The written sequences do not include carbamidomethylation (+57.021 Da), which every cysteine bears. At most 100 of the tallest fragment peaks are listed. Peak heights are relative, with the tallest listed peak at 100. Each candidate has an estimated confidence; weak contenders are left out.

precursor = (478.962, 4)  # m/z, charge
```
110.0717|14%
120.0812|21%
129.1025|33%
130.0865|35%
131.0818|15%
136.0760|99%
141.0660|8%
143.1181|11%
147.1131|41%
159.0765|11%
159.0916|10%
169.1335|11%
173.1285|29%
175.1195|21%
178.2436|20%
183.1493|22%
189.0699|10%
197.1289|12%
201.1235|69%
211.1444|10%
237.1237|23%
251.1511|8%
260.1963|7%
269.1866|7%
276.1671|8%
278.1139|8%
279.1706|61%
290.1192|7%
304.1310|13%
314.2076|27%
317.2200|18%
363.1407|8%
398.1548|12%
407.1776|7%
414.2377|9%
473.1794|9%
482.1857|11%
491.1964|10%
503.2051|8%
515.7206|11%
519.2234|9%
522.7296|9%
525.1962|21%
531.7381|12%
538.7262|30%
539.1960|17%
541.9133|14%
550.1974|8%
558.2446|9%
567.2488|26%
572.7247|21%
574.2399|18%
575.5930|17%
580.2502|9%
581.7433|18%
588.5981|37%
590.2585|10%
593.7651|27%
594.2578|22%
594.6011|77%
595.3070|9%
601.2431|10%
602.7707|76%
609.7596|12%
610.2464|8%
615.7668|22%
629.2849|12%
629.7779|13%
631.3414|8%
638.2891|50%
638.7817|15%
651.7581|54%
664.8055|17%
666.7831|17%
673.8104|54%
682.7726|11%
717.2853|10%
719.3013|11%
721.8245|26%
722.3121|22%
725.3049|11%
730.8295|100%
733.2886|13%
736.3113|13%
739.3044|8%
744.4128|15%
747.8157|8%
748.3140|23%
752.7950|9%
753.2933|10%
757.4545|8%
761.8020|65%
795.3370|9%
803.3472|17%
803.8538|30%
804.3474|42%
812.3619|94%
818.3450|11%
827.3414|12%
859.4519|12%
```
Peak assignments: 730.8295: y(14)(2+), 136.0760: immonium Y, 812.3619: y(15)(2+), 602.7707: y(11)(2+), 673.8104: y(13)(2+), 638.2891: y(12)(2+), 147.1131: y(1), 130.0865: y(1)-NH3, 129.1025: y(1)-H2O, 803.8538: y(15)-NH3(2+), 593.7651: y(11)-H2O(2+), 721.8245: y(14)-H2O(2+), 567.2488: y(10)(2+), 594.2578: y(11)-NH3(2+), 722.3121: y(14)-NH3(2+), 317.2200: y(3), 803.3472: y(15)-H2O(2+), 664.8055: y(13)-H2O(2+), 629.7779: y(12)-NH3(2+), 629.2849: y(12)-H2O(2+), 531.7381: y(9)(2+), 189.0699: b(2), 558.2446: y(10)-H2O(2+), 522.7296: y(9)-H2O(2+), 550.1974: b(5)-NH3, 260.1963: y(2), 290.1192: b(3)
Peptide candidates:
1. MGTYNAAAAMGLQDYGIK, carrying a calcium ion in place of two protons (+37.947 Da) at an undetermined site (0.90)

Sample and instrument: The sample was sourced from Moorella thermoacetica ATCC 39073. Proteins extracted with 1% SDS and 8 M urea, sonicated, trypsin digested, C18 spin column cleanup; EASY-nano-LC 1200 coupled to Orbitrap Fusion Lumos, DDA, label-free. Sample conditions: strain: ATCC 39073. Digestion of the proteins employed trypsin. The peptide ions were fragmented by HCD; the mass spectrometer was Orbitrap Fusion Lumos.